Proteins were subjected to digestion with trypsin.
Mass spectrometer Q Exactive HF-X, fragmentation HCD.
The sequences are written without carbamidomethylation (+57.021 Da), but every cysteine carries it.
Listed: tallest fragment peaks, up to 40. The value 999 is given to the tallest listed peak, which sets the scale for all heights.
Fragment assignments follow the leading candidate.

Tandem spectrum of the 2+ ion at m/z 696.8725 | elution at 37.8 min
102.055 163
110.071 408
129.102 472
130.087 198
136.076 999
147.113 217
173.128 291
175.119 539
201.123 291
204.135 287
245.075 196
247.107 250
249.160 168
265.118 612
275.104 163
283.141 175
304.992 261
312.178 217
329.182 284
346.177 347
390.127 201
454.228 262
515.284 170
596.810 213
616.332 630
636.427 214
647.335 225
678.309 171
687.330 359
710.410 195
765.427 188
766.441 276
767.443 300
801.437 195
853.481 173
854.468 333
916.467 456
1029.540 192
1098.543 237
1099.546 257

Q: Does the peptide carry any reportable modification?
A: Negative.

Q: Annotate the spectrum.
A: 136.08 Y immonium | 616.33 y6 | 129.10 y1-18 | 916.47 y9 | 346.18 b3-18 | 173.13 a2 | 201.12 b2 | 204.14 y2 | 647.34 y12^2+ | 147.11 y1 | 596.81 y11^2+ | 130.09 y1-17 | 801.44 y8 | 1029.54 y10 | 515.28 y10^2+

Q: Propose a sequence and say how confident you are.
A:
1. VTYLDGKPVTDGK [99%]

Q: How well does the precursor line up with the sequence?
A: A theoretical m/z of 696.8721 puts the error at +0.6 ppm.

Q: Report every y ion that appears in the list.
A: y1, y2, y6, y8, y9, y10, y11 and y12.

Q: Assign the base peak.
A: For m/z 136.076, the assignment is Y immonium: the immonium ion of tyrosine.